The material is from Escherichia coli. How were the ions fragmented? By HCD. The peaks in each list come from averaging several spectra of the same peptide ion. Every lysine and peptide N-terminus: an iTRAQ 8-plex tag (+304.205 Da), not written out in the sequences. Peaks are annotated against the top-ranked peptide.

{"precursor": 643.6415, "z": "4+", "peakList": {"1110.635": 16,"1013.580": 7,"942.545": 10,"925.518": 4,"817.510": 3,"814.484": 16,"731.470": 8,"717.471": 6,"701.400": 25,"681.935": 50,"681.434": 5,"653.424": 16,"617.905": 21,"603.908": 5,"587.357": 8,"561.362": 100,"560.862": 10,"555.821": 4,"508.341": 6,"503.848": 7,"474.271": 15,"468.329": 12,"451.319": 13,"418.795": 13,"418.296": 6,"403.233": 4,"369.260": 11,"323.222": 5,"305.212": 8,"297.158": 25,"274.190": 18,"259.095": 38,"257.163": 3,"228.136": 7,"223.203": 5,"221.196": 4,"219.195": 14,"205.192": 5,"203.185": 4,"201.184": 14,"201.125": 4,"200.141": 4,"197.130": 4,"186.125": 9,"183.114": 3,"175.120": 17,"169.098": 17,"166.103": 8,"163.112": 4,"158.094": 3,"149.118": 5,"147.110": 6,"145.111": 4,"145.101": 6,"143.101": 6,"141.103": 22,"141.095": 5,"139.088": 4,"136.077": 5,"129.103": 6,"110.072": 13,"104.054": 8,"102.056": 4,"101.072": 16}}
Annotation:
175.120: y1
274.190: y2
403.233: y3
474.271: y4
587.357: y5
701.400: y6
814.484: y7
942.545: y8
1013.580: y9
1110.635: y10
555.821: y10²⁺
369.260: b1²⁺
418.795: b2²⁺
468.329: b3²⁺
503.848: b4²⁺
561.362: b5²⁺
617.905: b6²⁺
653.424: b7²⁺
681.935: b8²⁺
731.470: b9²⁺
158.094: y1-NH3
257.163: y2-NH3
925.518: y8-NH3
141.103: internal PA-CO
169.098: internal PA
197.130: internal VP
200.141: internal IN-CO
228.136: internal IN
297.158: internal PAQ
101.072: immonium Q
102.056: immonium E
305.212: whole tag
Leading candidate: KVVADIAGVPAQINIAEVR
Posterior probability: 0.99
Lower-ranked matches: none
Share of listed intensity explained: 67%; Bonds covered: 18 of 18; Organism: Escherichia coli; Residues whose order the peaks leave open: none